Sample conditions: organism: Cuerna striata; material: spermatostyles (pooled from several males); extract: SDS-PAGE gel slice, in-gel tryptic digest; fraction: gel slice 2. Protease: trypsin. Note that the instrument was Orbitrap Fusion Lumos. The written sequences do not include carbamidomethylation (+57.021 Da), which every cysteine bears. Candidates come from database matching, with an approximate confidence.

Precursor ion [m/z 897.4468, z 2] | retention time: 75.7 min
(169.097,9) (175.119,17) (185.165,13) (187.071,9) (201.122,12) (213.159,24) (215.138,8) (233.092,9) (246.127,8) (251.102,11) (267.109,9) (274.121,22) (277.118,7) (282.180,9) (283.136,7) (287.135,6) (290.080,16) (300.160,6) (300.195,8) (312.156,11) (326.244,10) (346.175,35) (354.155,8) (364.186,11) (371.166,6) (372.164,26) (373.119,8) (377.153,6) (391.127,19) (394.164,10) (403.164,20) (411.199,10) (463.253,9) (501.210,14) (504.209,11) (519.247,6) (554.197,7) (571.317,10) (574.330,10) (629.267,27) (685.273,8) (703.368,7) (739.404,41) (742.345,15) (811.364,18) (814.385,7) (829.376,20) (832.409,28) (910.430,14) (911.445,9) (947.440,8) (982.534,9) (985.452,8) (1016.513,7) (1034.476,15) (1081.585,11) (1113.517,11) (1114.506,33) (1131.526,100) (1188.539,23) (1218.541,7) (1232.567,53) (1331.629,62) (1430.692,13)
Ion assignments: 175.119 is y1; 185.165 is internal LV-CO; 201.122 is internal SL; 213.159 is internal LV; 233.092 is b2-H2O; 251.102 is b2; 287.135 is internal QSA; 346.175 is b3-H2O; 364.186 is b3; 463.253 is b4; 574.330 is y5; 703.368 is y6; 832.409 is y7; 947.440 is y8; 1034.476 is y9; 1113.517 is y10-H2O; 1114.506 is y10-NH3; 1131.526 is y10; 1232.567 is y11; 1331.629 is y12; 1430.692 is y13
Proposed peptide: YSLVVTPSDEELQSAR
Conf.: very high
Modified residues: none
Mass error: -2.9 ppm
Bond coverage: 11 of 15
Neutral mass: 1792.879 Da
Order taken from the database: Y1-S2, L12-A15